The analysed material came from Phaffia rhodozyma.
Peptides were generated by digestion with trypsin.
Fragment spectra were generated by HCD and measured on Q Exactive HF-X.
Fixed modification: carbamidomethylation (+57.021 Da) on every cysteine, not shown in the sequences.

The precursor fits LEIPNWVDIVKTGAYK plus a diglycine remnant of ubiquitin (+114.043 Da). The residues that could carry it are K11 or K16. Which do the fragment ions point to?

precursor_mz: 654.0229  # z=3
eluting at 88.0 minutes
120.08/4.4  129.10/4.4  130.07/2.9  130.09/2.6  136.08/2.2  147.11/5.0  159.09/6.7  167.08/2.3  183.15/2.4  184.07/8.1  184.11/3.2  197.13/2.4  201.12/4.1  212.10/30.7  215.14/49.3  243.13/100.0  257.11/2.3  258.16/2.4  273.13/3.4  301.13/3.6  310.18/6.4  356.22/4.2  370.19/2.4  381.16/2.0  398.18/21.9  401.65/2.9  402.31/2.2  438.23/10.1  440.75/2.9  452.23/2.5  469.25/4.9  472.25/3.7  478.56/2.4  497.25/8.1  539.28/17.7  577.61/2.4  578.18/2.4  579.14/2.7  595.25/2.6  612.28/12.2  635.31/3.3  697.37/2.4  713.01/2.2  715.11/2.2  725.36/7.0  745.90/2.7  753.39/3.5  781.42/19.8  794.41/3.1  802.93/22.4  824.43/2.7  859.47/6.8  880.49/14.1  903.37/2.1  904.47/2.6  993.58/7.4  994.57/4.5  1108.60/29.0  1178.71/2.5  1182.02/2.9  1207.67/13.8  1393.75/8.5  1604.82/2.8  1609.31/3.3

Site: K11. Peptide: LEIPNWVDIVK(gg)TGAYK. Judged by y(2) at 310.18, y(4) at 438.23 and y(5) at 539.28, the fit is to K11 and not to K16.

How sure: 0.99
What each peak is:
  129.10 y(1)-H2O
  130.09 y(1)-NH3
  136.08 immonium Y
  147.11 y(1)
  159.09 immonium W
  184.11 internal PN-CO
  212.10 internal PN
  215.14 a(2)
  243.13 b(2)
  273.13 internal NW-CO
  301.13 internal NW
  310.18 y(2)
  356.22 b(3)
  398.18 internal PNW
  438.23 y(4)
  440.75 y(7)++
  472.25 internal K(gg)TGA
  497.25 internal PNWV
  539.28 y(5)
  612.28 internal PNWVD
  725.36 internal PNWVDI
  753.39 b(6)
  781.42 y(6)
  794.41 y(13)-NH3++
  802.93 y(13)++
  859.47 y(14)++
  880.49 y(7)
  993.58 y(8)
  1108.60 y(9)
  1207.67 y(10)
  1393.75 y(11)